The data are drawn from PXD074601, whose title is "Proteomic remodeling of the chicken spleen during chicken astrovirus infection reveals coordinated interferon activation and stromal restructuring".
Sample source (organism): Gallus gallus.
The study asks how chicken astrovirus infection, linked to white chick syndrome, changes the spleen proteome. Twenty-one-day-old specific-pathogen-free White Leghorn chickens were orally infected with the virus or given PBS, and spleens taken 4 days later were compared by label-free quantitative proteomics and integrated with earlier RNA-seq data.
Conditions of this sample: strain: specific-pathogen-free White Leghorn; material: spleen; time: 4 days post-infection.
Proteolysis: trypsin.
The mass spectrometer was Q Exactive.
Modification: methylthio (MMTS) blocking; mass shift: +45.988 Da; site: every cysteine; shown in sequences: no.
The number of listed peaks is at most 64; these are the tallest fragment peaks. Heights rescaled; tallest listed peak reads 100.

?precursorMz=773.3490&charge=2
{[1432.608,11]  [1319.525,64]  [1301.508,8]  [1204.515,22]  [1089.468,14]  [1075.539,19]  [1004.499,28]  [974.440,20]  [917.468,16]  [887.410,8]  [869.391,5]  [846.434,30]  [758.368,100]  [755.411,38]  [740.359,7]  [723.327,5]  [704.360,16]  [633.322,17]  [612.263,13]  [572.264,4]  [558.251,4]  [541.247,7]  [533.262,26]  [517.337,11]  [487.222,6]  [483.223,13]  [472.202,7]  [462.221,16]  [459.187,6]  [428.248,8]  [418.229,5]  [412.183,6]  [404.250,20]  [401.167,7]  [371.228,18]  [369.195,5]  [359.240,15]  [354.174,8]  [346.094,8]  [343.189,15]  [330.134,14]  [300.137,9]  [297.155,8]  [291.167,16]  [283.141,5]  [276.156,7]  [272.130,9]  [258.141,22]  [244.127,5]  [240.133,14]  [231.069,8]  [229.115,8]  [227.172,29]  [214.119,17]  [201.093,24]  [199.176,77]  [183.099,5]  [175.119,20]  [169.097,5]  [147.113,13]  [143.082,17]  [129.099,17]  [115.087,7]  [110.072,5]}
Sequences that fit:
1. ILDDDSEPQAGEEK - 0.99
Molecular formula: C63H100N16O29
Calculated mass: 1544.6842 Da
Intensity explained: 40%
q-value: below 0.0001
Organism: Gallus gallus
Order not fixed by the main ion series: P8-Q9, G11-E12
Identified fragments: y(1) at 147.113, y(2) at 276.156, y(4) at 462.221, y(5) at 533.262, y(7) at 758.368, y(8) at 887.410, y(9) at 974.440, y(10) at 1089.468, y(11) at 1204.515, y(12) at 1319.525, y(13) at 1432.608, b(2) at 227.172, b(5) at 572.264, y(2)-H2O at 258.141, y(7)-H2O at 740.359, y(8)-H2O at 869.391, y(12)-H2O at 1301.508, int PQA at 297.155, int PQAGE at 483.223, int PQAGEE at 612.263